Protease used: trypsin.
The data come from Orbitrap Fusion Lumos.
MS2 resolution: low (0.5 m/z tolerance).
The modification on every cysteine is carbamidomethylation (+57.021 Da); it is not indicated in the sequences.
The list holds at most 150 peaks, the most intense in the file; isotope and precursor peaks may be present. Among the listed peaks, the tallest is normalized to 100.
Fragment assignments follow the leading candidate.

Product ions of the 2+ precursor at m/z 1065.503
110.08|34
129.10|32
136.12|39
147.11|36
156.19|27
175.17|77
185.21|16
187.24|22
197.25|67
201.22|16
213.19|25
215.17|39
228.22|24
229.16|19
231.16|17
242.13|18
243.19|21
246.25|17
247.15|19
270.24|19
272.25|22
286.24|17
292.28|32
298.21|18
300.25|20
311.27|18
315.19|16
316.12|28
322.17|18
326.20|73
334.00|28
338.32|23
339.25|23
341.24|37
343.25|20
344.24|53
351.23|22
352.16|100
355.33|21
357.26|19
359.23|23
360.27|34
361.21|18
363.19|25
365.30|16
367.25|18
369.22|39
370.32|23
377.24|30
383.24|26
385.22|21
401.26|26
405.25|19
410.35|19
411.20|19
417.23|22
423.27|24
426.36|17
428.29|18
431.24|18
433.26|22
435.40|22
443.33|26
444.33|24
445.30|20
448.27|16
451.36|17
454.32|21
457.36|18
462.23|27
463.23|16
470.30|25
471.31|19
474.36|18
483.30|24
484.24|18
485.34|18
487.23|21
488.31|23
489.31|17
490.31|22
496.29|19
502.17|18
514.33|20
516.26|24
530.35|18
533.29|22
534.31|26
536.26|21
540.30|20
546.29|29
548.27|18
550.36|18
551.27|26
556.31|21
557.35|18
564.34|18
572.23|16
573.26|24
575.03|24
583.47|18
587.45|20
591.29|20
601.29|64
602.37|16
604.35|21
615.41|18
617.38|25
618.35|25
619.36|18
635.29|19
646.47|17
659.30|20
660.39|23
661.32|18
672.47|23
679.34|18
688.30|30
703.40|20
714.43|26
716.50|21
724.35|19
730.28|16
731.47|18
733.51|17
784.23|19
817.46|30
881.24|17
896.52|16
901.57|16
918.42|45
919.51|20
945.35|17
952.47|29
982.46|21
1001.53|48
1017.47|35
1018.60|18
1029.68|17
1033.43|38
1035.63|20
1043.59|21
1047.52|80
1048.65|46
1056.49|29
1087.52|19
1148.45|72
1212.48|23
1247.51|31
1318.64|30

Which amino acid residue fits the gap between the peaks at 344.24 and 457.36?
The gap amounts to 113.12; the matching residue is leucine or isoleucine (L/I) at residue mass 113.08.

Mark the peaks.
136.12 imm. Y, 175.17 y1, 187.24 a2, 197.25 b2-18, 215.17 b2, 316.12 a3, 322.17 y2, 326.20 b3-18, 344.24 b3, 423.27 y3, 457.36 b4, 496.29 b5-18, 514.33 b5, 551.27 y4, 659.30 b6-18, 679.34 y5, 730.28 b7-18, 881.24 y7, 918.42 b9, 919.51 b9 M+1, 982.46 y8, 1033.43 b10, 1056.49 precursor-18^2, 1148.45 b11, 1212.48 y10

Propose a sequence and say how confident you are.
1) LTELGYAAVDDTTTQQTM(+15.99)R	99%

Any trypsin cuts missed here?
Zero missed sites.

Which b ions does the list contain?
b2, b3, b4, b5, b9, b10 and b11.

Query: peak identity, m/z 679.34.
Peak m/z 679.34 -> y5: the last 5 residues (QQTMR), charge 1+.